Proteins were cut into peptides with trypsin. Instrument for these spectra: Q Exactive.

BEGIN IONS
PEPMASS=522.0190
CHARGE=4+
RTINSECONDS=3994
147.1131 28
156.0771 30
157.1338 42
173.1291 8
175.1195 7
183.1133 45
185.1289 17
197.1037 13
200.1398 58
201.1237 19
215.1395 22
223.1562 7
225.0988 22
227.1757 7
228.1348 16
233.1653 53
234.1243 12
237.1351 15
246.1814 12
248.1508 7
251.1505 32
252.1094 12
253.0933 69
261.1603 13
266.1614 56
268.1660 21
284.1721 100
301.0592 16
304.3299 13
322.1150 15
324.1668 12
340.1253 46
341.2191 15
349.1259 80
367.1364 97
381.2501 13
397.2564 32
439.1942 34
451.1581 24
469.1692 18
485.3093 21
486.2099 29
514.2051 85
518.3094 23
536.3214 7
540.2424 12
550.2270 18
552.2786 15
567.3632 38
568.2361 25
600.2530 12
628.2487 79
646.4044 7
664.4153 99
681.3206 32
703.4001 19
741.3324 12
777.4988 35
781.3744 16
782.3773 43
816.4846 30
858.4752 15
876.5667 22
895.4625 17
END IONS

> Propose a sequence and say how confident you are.
HDNFNLEDSHVLPGLIHK
Confidence: confident

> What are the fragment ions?
- y2, 284.1721
- y6, 664.4153
- b3, 367.1364
- b4, 514.2051
- b3-18, 349.1259
- b5, 628.2487
- b2, 253.0933
- internal NL-28, 200.1398
- y2-18, 266.1614
- internal DSH, 340.1253
- y5, 567.3632
- y7, 777.4988
- internal DSHV, 439.1942
- y3, 397.2564
- internal IH, 251.1505
- a4, 486.2099
- y1, 147.1131
- internal PGLIH, 518.3094
- a2, 225.0988
- y8, 876.5667
- internal LPG, 268.1660
- internal EDSH, 469.1692
- internal NL, 228.1348
- internal HV, 237.1351
- internal DSH-18, 322.1150
- internal LPGL, 381.2501
- b6, 741.3324
- a5, 600.2530
- internal SHV, 324.1668
- internal LI, 227.1757
- internal IH-28, 223.1562

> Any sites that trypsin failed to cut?
No site was missed.

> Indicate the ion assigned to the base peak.
The identity of the m/z 284.1721 peak is y2: the last 2 residues (HK), charge 1+.

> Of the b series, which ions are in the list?
b2, b3, b4, b5 and b6.